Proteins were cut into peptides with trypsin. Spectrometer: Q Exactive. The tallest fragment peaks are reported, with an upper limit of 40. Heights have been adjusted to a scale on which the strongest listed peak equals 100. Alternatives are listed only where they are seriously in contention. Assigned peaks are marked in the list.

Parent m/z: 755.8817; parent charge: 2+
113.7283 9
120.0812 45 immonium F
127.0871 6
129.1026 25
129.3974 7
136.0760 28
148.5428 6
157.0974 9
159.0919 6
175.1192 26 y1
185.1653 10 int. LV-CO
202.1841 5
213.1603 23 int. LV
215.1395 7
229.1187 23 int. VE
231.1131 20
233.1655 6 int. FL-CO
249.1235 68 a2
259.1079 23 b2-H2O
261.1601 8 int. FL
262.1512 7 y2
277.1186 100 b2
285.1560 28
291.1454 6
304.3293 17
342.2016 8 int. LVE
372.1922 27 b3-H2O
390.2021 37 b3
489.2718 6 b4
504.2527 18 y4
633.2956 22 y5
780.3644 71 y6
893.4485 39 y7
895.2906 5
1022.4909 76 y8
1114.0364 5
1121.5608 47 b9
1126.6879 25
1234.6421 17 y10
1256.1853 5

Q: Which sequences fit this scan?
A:
* EFLVEIFENQSR (secure, 99%)